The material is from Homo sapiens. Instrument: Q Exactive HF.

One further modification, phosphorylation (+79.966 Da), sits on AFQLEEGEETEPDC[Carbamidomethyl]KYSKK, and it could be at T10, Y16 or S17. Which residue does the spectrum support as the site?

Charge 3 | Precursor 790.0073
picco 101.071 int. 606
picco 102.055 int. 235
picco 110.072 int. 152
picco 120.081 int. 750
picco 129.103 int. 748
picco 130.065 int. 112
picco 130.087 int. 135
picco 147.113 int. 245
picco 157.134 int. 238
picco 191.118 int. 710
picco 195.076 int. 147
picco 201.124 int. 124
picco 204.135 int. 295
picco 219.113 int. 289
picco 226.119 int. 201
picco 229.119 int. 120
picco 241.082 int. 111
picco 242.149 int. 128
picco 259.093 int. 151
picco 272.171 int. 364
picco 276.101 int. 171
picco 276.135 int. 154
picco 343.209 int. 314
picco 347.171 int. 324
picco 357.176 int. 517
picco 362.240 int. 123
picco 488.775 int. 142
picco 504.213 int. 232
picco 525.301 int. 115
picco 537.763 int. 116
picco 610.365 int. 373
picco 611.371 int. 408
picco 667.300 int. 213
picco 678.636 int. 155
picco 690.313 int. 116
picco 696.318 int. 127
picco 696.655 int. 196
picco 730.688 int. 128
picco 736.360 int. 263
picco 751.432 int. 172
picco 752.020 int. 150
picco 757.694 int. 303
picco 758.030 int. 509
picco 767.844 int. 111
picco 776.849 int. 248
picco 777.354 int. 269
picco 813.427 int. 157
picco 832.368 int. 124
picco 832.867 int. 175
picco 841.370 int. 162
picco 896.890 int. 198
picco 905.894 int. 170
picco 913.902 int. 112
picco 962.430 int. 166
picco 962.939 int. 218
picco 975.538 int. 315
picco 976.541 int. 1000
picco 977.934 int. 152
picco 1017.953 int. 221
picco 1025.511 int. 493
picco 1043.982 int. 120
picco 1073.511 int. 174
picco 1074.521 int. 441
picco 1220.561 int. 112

The modification lies on T10, hence AFQLEEGEET[Phospho]EPDC[Carbamidomethyl]KYSKK. y4 at 525.301, y6 at 813.427 and y8 at 1025.511 can be explained by T10 but not by Y16. With the modification on T10 there is a fit to y3 at 362.240, y6 at 813.427 and y8 at 1025.511; with it on S17 there is not.

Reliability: very strong, 99%
Fragment matches: 101.071 = Q immonium, 102.055 = E immonium, 120.081 = F immonium, 129.103 = y1-18, 130.087 = y1-17, 147.113 = y1, 191.118 = a2, 219.113 = b2, 347.171 = b3, 362.240 = y3, 525.301 = y4, 776.849 = y13-98^2, 777.354 = y13-98^2 M+1, 813.427 = y6, 841.370 = y14-98^2, 905.894 = y15-98^2, 962.430 = y16-98^2, 962.939 = y16-98^2 M+1, 1025.511 = y8